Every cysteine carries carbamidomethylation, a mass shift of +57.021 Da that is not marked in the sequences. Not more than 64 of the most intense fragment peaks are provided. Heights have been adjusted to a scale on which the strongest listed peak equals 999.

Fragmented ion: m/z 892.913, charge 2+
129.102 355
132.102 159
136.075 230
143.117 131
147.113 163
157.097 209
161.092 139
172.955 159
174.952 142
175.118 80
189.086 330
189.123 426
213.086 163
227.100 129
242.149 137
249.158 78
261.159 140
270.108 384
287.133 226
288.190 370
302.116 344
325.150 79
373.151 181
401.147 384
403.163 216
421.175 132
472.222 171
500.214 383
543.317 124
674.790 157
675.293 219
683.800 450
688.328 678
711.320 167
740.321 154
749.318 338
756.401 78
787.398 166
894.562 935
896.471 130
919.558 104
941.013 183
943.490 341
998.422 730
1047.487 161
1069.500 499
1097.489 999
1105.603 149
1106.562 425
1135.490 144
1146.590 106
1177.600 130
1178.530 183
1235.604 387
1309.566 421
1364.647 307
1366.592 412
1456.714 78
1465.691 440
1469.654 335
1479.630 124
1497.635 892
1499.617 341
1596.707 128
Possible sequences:
1. TSMTEEYRVPDGMVGL: confident, 99%
PTMs: none
Calculated monoisotopic mass: 1783.8121 Da
Explained intensity: 71%
Protein match: Far upstream element-binding protein 2 (KHSRP, Q92945)
Position in protein: 143-158
Taxon: Homo sapiens
Neutral mass: 1783.811 Da
Interpreted peaks:
129.102	internal-VG-CO
132.102	y(1)
136.075	imm. Y
157.097	internal-VG
161.092	a(2)
189.086	b(2)
189.123	y(2)
213.086	internal-PD
270.108	internal-PDG
288.190	y(3)
302.116	b(3)-H2O
401.147	internal-PDGM
403.163	b(4)-H2O
421.175	b(4)
500.214	internal-PDGMV
674.790	b(12)-H2O 2+
675.293	b(12)-NH3 2+
683.800	b(12) 2+
688.328	y(7)
740.321	b(13)-H2O 2+
749.318	b(13) 2+
787.398	y(8)
943.490	y(9)
998.422	b(8)
1069.500	a(9)
1097.489	b(9)
1106.562	y(10)
1235.604	y(11)
1309.566	b(11)
1364.647	y(12)
1366.592	b(12)
1465.691	y(13)
1479.630	b(13)-H2O
1497.635	b(13)
1596.707	b(14)

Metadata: The origin of the sample is Homo sapiens. The sample: strain: K562; treatment: none (nuclear proteome); extract: nuclear extract, FASP digest; method: label-free, UPS2 spike-in. Fragmentation mode: HCD.